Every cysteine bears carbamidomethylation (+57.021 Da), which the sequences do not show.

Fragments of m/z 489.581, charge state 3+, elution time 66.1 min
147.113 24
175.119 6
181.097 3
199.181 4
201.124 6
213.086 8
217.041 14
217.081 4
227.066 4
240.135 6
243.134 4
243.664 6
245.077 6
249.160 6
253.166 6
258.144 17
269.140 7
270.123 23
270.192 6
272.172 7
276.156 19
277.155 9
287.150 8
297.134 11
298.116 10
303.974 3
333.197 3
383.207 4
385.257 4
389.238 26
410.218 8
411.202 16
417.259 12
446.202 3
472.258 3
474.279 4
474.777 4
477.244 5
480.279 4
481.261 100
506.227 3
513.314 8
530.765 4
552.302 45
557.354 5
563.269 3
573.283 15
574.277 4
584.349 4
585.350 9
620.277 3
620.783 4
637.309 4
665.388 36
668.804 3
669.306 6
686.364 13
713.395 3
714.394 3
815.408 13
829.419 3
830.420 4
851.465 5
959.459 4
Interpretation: AAYTAFEEAQLPR [probable]
Modified residues: none | Calculated monoisotopic mass: 1465.7201 Da | Intensity explained: 5% | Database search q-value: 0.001 | Species: Bos taurus | Order not shown by the fragments: A1-E7
Fragment assignments: 513.314 y4 | 272.172 y2 | 175.119 y1 | 385.257 y3 | 584.349 y5 | 713.395 y6

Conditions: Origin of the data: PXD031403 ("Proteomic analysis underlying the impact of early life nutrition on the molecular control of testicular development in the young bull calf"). Derived from Bos taurus. Conditions of this sample: material: testes parenchyma. The peptides come from proteins digested with trypsin. Run on Q Exactive, fragmented with HCD.